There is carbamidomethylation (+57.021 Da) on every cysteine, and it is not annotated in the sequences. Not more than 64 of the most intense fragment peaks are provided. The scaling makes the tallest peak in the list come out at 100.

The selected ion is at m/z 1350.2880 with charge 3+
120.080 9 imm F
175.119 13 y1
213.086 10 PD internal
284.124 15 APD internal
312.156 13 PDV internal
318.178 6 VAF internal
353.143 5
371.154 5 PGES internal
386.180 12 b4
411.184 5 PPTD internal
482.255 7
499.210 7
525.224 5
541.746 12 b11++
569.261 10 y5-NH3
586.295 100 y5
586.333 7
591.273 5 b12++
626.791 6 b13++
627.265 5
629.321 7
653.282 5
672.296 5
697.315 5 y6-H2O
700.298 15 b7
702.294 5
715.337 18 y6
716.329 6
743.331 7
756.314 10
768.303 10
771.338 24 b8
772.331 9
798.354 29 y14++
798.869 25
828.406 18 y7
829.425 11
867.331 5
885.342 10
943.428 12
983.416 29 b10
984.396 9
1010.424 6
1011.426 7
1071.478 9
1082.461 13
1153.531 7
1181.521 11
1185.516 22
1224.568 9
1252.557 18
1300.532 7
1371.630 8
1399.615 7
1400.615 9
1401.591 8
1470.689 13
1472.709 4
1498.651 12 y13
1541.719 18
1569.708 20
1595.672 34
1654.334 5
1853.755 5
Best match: GRGDGQEAPDVVAFVAPGESQQEEPPTDNQDIEPGQER
Estimated probability: 0.90
Competing matches: none in contention
PTMs: none | Elemental formula: C168H258N50O67 | Share of listed intensity explained: 47% | Cleavages seen: 13 of 37 | From protein: P antigen family member 4 (PAGE4, O60829) | Organism: Homo sapiens | Order not shown by the fragments: G1-D4, G5-E7, P9-D10, F14-E24, P26-D31, P34-E37

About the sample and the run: In terms of species, the sample is from Homo sapiens. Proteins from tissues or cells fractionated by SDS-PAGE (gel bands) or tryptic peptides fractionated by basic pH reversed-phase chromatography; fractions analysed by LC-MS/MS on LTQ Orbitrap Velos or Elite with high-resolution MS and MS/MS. Sample details: clinical group: histologically normal; time: fetal; material: placenta; extract: basic reversed-phase peptide fractionation; method: basic reversed-phase fractionation, LTQ Orbitrap Elite; fraction: 24. Cleavage enzyme: trypsin. Precursor fragmentation: HCD.